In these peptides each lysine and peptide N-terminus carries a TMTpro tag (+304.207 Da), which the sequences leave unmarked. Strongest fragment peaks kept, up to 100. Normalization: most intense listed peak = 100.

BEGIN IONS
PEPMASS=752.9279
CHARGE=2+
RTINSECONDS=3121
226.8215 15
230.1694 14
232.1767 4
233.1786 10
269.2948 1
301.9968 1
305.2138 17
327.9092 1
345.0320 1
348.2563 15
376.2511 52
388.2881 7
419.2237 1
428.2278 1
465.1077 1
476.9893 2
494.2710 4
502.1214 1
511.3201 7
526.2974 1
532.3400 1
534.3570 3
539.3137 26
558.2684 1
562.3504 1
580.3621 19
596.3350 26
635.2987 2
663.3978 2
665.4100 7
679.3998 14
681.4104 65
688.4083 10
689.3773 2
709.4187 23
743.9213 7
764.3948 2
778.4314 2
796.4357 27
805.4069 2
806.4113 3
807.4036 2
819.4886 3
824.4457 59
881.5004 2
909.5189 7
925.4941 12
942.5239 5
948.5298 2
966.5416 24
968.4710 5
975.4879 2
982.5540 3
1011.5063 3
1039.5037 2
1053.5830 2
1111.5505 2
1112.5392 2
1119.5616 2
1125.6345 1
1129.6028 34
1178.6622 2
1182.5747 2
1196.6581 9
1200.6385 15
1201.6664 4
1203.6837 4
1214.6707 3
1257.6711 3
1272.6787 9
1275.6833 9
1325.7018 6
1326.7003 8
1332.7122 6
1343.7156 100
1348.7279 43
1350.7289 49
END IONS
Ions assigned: 305.2138 -> intact tag, 348.2563 -> a1, 376.2511 -> b1, 511.3201 -> a2, 534.3570 -> internal TK, 539.3137 -> b2, 562.3504 -> y2-H2O, 580.3621 -> y2, 596.3350 -> b3, 663.3978 -> y3-H2O, 679.3998 -> b7^2, 681.4104 -> y3, 709.4187 -> b4, 743.9213 -> p-H2O^2, 778.4314 -> y4-H2O, 796.4357 -> y4, 824.4457 -> b5, 909.5189 -> y5, 925.4941 -> b6, 948.5298 -> y6-H2O, 966.5416 -> y6, 1129.6028 -> y7
Best hit: AYGIDTKE
Reliability: near certain, 99%
PTMs: only the fixed ones; Monoisotopic mass: 1503.8430 Da; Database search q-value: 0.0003; Neutral mass: 1503.841 Da; Residues the ladder does not order: none

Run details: In terms of species, the sample is from Bdellovibrio bacteriovorus HD100. Conditions of this sample: strain: HD100 and K-12 MG1655; material: cell pellet; genotype: wild type; medium: Ca/HEPES buffer. Proteolysis: trypsin. Mass spectrometer used: Orbitrap Fusion Lumos.